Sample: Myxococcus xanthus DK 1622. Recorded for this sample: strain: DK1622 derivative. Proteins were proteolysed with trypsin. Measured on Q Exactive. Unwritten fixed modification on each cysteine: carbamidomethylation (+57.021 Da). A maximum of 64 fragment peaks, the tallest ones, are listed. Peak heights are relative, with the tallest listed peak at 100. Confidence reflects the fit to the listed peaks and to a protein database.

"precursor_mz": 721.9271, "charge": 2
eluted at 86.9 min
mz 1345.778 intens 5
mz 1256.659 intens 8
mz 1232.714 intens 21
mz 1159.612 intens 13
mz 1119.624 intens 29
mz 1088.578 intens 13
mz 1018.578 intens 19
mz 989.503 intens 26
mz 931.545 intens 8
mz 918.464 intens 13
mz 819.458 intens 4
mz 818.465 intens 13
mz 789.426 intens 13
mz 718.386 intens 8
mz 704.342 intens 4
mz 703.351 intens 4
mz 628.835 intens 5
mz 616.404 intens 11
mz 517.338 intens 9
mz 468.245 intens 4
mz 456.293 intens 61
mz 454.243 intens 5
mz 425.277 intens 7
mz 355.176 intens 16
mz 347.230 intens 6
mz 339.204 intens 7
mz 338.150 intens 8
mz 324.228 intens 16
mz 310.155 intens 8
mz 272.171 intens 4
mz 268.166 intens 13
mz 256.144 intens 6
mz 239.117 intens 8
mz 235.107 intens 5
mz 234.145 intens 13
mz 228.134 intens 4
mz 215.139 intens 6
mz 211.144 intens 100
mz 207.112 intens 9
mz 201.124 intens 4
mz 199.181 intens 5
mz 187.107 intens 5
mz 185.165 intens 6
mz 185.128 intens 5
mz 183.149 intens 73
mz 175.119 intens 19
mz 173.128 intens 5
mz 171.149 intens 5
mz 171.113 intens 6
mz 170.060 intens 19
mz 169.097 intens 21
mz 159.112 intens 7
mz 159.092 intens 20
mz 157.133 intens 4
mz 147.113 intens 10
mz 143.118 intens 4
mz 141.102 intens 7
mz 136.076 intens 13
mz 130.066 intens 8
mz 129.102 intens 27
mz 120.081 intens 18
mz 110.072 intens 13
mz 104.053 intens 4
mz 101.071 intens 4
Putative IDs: {"PLITSLSDVGLLSK": 0.65, "PLLTSLSDVGLLSK": 0.35}
Precursor neutral mass: 1441.840 Da
Fragment assignments (top candidate):
y1-H2O: 129.102
int GL-CO: 143.118
y1: 147.113
int GL: 171.113
int SL-CO: 173.128
a2: 183.149
int SL: 201.124
b2: 211.144
int IT: 215.139
y2: 234.145
b3: 324.228
y3: 347.230
b4: 425.277
y5: 517.338
y6: 616.404
y8: 818.465
y9: 931.545
y10: 1018.578
y11: 1119.624
y12: 1232.714
y13: 1345.778